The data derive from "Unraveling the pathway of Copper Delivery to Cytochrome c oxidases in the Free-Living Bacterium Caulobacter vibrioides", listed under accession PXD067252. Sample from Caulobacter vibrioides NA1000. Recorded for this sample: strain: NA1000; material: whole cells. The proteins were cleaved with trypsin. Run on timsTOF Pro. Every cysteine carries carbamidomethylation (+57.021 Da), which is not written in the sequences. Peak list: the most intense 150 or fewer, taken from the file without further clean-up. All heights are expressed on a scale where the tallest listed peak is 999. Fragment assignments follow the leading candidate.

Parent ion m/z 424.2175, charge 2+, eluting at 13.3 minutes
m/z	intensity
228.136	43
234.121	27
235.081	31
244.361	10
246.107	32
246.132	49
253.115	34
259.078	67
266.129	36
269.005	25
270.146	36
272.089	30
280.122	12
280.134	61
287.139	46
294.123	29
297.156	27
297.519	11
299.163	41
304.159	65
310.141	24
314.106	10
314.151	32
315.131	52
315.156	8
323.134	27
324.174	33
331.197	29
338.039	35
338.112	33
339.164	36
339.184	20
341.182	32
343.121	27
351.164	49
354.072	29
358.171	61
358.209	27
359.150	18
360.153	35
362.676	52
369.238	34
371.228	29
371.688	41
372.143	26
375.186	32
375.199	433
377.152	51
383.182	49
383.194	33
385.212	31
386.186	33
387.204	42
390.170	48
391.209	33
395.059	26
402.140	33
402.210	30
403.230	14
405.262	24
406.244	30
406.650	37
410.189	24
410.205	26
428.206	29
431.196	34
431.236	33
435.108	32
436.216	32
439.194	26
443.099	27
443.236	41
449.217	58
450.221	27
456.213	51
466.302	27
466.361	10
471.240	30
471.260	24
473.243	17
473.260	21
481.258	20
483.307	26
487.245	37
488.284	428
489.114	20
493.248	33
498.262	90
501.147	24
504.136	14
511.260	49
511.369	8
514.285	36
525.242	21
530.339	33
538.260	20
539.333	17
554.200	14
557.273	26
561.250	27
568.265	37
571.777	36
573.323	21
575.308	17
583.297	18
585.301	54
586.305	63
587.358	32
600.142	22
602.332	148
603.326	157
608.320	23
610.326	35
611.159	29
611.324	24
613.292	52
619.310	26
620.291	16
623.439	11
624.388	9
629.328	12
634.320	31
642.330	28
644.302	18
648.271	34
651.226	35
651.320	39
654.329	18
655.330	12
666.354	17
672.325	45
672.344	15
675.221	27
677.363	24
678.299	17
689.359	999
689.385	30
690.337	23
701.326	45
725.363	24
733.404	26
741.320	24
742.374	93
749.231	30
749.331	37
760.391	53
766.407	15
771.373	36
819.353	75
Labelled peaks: y2 304.159, y3 375.199, y4 488.284, y5 602.332, y6 689.359, y7 760.391, b3 246.107, b4 360.153, b5 473.243, y2-17 287.139, y3-17 358.171, y4-17 471.260, y5-17 585.301, y6-17 672.325, y7-18 742.374, y7-18(2+) 371.688, b4-17 343.121, b5-17 456.213, internal NL 228.136
Candidates, best first: {"SASNLAER": "near certain"}
Modified residues: none; Precursor mass error: +1.1 ppm; Matched intensity: 40%; Backbone bonds with an ion: 6 of 7; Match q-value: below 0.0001; Protein's organism: Caulobacter vibrioides; Order not shown by the fragments: E7-R8